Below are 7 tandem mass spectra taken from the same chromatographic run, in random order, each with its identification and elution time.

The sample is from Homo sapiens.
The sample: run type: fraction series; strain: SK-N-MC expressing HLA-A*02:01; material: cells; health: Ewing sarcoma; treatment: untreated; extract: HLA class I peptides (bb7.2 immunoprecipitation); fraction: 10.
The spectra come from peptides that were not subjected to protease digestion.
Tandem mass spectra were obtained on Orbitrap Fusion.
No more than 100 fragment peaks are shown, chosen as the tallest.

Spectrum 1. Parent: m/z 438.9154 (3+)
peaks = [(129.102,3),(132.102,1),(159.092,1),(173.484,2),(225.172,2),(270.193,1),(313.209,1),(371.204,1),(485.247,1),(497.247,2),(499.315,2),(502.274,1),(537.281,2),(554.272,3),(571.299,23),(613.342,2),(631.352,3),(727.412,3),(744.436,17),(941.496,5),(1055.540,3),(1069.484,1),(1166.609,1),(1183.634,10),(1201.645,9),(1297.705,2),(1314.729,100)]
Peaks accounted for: 132.102 y1, 744.436 y6, 270.193 b2, 571.299 b4, 941.496 b7, 1055.540 b8, 1183.634 b9, 727.412 y6-NH3, 554.272 b4-NH3, 1166.609 b9-NH3, 1314.729 precursor, 371.204 int(DVR), 485.247 int(VRDN), 159.092 immonium W
Top candidate: RLWDVRDNKI
Confidence: almost certain, 99%
Next best: n/a
Eluted at 50.5 min

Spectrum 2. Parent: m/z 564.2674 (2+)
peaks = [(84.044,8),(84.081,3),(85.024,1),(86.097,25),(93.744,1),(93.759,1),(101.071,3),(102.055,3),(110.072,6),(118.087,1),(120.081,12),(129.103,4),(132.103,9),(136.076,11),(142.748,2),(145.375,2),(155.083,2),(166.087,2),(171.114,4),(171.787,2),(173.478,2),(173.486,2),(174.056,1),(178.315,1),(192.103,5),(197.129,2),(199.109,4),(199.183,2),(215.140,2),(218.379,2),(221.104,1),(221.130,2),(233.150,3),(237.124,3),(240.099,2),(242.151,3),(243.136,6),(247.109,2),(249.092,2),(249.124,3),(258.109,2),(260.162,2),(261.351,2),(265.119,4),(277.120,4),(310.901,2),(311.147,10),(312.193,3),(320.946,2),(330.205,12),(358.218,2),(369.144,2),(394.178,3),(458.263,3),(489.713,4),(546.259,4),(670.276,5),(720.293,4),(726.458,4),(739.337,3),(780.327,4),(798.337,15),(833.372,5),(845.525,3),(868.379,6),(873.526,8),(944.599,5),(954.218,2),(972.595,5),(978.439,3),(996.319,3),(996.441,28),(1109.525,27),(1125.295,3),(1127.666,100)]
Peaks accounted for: 132.103 y1, 233.150 y2, 330.205 y3, 458.263 y4, 265.119 b2, 670.276 b5, 798.337 b6, 996.441 b8, 215.140 y2-H2O, 312.193 y3-H2O, 247.109 b2-H2O, 394.178 b3-H2O, 780.327 b6-H2O, 237.124 a2, 84.044 immonium E-H2O, 86.097 immonium L/I, 101.071 immonium Q, 102.055 immonium E, 120.081 immonium F, 136.076 immonium Y
Top candidate: YTFEEQPTL
Confidence: almost certain, 99%
Next best: n/a
Eluted at 73.7 min

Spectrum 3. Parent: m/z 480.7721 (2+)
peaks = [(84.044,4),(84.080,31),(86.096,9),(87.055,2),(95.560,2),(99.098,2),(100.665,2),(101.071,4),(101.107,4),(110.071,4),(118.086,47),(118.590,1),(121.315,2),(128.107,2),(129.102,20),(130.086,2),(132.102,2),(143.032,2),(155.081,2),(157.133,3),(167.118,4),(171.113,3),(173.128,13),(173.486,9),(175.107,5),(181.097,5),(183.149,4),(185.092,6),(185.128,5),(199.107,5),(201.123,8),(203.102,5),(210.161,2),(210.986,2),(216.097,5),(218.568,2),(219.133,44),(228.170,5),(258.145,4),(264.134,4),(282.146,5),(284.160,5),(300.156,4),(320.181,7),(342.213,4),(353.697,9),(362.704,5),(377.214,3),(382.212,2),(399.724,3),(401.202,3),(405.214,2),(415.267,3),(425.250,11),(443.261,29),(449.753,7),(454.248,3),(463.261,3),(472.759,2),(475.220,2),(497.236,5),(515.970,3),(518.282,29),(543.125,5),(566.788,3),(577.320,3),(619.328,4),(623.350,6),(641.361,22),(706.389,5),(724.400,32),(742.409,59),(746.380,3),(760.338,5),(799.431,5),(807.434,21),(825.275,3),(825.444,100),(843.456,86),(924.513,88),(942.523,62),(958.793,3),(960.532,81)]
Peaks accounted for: 118.086 y1, 219.133 y2, 320.181 y3, 518.282 y5, 619.328 y6, 228.170 b2, 342.213 b3, 443.261 b4, 641.361 b6, 742.409 b7, 843.456 b8, 201.123 y2-H2O, 210.161 b2-H2O, 425.250 b4-H2O, 623.350 b6-H2O, 724.400 b7-H2O, 362.704 b7-H2O++, 825.444 b8-H2O, 101.107 a1, 415.267 a4, 960.532 precursor, 171.113 int(TP-CO), 175.107 int(TT-CO), 181.097 int(TP-H2O), 185.092 int(TT-H2O), 199.107 int(TP), 203.102 int(TT), 216.097 int(NT), 282.146 int(TPT-H2O), 300.156 int(TPT), 401.202 int(TPTT), 84.080 immonium K-NH3, 87.055 immonium N
Top candidate: KVNTPTTTV
Confidence: almost certain, 99%
Next best: n/a
Eluted at 27.8 min

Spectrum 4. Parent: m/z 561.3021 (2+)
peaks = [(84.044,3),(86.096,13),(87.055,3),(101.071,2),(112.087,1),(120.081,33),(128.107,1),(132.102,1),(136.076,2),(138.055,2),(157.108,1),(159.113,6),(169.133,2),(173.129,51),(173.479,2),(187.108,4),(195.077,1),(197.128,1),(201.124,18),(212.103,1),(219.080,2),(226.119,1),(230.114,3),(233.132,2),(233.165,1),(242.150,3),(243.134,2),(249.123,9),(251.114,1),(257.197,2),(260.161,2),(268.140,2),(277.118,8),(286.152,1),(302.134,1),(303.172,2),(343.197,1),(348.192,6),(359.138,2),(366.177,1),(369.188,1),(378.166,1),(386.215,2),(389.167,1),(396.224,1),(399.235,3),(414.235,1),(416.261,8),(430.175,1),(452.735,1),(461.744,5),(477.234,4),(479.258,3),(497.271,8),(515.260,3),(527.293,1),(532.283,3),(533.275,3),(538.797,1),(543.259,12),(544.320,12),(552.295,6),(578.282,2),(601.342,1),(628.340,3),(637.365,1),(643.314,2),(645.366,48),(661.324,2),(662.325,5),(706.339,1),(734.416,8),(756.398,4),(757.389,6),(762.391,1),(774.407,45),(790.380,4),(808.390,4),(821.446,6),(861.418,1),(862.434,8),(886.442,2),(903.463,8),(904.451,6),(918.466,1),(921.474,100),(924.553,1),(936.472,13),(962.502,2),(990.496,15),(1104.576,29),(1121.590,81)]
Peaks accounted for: 132.102 y1, 260.161 y2, 416.261 y3, 544.320 y4, 645.366 y5, 774.407 y6, 921.474 y7, 201.124 b2, 348.192 b3, 477.234 b4, 578.282 b5, 706.339 b6, 862.434 b7, 990.496 b8, 242.150 y2-H2O, 243.134 y2-NH3, 399.235 y3-NH3, 527.293 y4-NH3, 628.340 y5-NH3, 756.398 y6-H2O, 757.389 y6-NH3, 903.463 y7-H2O, 904.451 y7-NH3, 452.735 y7-NH3++, 173.129 a2, 962.502 a8, 552.295 precursor-H2O++, 1121.590 precursor, 212.103 int(TQ-H2O), 230.114 int(TQ), 249.123 int(FE-CO), 277.118 int(FE), 378.166 int(FET), 386.215 int(TQR), 515.260 int(ETQR), 84.044 immonium E-H2O, 86.096 immonium L/I, 101.071 immonium Q, 112.087 immonium R-NH3, 120.081 immonium F
Top candidate: SLFETQRQL
Confidence: almost certain, 99%
Next best: n/a
Eluted at 56.6 min

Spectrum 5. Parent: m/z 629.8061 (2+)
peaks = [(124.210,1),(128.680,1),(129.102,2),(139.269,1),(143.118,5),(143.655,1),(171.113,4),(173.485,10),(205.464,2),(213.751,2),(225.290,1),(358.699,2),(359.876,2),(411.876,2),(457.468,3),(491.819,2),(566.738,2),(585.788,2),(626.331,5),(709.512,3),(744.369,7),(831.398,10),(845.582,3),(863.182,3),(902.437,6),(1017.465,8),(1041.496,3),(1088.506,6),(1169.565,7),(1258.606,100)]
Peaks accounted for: 744.369 y7, 831.398 y8, 902.437 y9, 1017.465 y10, 1088.506 y11, 171.113 b2, 1041.496 b11, 1169.565 b12, 143.118 a2, 1258.606 precursor
Top candidate: GLADASGPRDTQA
Confidence: almost certain, 99%
Next best: n/a
Eluted at 29.5 min

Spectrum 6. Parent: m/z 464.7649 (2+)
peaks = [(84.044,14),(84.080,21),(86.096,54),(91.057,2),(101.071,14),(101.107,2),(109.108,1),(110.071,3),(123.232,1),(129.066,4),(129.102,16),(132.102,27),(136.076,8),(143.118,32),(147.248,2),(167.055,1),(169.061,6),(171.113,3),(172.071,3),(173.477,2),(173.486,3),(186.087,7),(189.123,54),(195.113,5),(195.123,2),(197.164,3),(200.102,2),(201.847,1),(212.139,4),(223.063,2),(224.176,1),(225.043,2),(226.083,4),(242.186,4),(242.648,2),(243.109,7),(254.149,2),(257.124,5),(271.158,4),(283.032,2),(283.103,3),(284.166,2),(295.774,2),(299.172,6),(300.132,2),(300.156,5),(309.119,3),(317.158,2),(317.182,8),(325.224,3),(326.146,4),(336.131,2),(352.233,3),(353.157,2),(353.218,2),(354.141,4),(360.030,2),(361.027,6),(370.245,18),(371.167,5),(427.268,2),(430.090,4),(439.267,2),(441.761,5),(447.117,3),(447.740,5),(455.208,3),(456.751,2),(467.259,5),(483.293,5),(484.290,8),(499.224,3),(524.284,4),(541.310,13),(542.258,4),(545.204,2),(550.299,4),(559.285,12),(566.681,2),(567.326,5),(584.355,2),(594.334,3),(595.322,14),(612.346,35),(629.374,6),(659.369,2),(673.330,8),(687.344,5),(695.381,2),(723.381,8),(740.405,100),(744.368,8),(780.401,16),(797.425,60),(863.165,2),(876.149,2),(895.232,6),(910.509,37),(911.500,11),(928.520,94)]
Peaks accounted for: 132.102 y1, 189.123 y2, 317.182 y3, 559.285 y6, 687.344 y7, 242.186 b2, 370.245 b3, 484.290 b4, 242.648 b4++, 541.310 b5, 271.158 b5++, 612.346 b6, 740.405 b7, 797.425 b8, 171.113 y2-H2O, 299.172 y3-H2O, 300.156 y3-NH3, 542.258 y6-NH3, 224.176 b2-H2O, 352.233 b3-H2O, 353.218 b3-NH3, 467.259 b4-NH3, 524.284 b5-NH3, 594.334 b6-H2O, 595.322 b6-NH3, 723.381 b7-NH3, 780.401 b8-NH3, 101.107 a1, 584.355 a6, 928.520 precursor, 129.066 int(GA), 172.071 int(NG), 186.087 int(QG), 200.102 int(AQ), 243.109 int(QN), 257.124 int(GAQ), 300.132 int(QNG), 371.167 int(QNGA), 84.044 immonium Q-NH3, 84.080 immonium K-NH3, 86.096 immonium L/I, 101.071 immonium Q
Top candidate: KIQNGAQGI
Confidence: almost certain, 99%
Next best: n/a
Eluted at 26.6 min

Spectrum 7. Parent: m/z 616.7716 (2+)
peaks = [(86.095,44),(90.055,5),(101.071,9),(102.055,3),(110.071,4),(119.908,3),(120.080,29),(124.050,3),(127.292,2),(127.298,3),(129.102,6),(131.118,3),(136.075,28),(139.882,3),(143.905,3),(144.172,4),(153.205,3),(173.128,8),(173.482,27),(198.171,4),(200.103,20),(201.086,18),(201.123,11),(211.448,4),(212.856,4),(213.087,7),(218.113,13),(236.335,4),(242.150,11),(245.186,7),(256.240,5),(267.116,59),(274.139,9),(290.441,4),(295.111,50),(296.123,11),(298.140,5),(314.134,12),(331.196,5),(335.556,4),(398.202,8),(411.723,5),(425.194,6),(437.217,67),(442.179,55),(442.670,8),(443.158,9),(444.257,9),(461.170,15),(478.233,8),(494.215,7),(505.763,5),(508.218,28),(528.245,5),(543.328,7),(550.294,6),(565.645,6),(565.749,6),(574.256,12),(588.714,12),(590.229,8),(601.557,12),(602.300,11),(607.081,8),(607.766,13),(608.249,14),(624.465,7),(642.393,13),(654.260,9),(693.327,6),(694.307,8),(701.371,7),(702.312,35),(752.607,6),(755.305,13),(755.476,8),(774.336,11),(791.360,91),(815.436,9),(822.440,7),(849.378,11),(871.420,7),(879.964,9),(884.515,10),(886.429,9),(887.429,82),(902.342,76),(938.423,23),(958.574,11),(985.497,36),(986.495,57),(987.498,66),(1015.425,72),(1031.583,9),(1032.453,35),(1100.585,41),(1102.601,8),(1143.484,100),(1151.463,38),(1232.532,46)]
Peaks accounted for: 90.055 y1, 218.113 y2, 331.196 y3, 478.233 y4, 694.307 y6, 791.360 y7, 938.423 y8, 295.111 b2, 442.179 b3, 654.260 b5, 755.305 b6, 902.342 b7, 1015.425 b8, 1143.484 b9, 200.103 y2-H2O, 201.086 y2-NH3, 774.336 y7-NH3, 267.116 a2, 607.766 precursor-H2O++, 1232.532 precursor, 213.087 int(PD), 242.150 int(LQ), 296.123 int(PDT-H2O), 314.134 int(PDT), 461.170 int(PDTM(+15.99)), 574.256 int(PDTM(+15.99)L), 702.312 int(PDTM(+15.99)LQ), 86.095 immonium L/I, 101.071 immonium Q, 120.080 immonium F, 136.075 immonium Y
Top candidate: YMFPDTM(+15.99)LQA
Confidence: almost certain, 99%
Next best: n/a
Eluted at 83.2 min